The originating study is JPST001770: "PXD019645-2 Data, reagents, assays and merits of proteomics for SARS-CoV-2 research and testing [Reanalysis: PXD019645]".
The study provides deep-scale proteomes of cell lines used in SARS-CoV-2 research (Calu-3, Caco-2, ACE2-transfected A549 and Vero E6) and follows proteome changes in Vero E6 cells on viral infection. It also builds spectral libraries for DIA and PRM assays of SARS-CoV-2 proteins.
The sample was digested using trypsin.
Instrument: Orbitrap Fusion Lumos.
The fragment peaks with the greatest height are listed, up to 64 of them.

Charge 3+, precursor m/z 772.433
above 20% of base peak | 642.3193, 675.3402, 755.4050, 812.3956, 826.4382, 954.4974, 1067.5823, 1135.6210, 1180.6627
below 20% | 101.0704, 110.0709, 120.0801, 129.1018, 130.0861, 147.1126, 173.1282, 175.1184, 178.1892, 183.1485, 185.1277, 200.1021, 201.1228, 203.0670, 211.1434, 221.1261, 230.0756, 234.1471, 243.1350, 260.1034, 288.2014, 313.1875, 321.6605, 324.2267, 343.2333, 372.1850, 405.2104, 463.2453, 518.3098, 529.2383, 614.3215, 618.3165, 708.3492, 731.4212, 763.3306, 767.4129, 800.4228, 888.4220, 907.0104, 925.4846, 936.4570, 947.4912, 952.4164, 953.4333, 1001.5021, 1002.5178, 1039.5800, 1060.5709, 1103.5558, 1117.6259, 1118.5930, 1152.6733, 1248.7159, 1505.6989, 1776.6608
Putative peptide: RDEQILAQLLPLLHGNVNGSK
Reliability: 99%
PTMs: none
Elemental formula: C101H171N31O31
Calculated mass: 2314.2757 Da
Explained intensity: 80%
Bond coverage: 14 of 20
Order not fixed by the main ion series: R1-Q4, P11-L12, N16-V17, N18-G19
Labelled peaks:
y1	147.1126
y2	234.1471
y4	405.2104
y6	618.3165
y7	675.3402
y8	812.3956
y9	925.4846
y9++	463.2453
y11	1135.6210
y12	1248.7159
b4	529.2383
b5	642.3193
b5++	321.6605
b6	755.4050
b7	826.4382
b8	954.4974
b9	1067.5823
b10	1180.6627
y1-H2O	129.1018
y1-NH3	130.0861
y11-H2O	1117.6259
y11-NH3	1118.5930
a5	614.3215
a10	1152.6733
int LP-CO	183.1485
int LA	185.1277
int AQ	200.1021
int LP	211.1434
int LAQ	313.1875
int LLP	324.2267
int PLLHG	518.3098
imm(Q)	101.0704
imm(H)	110.0709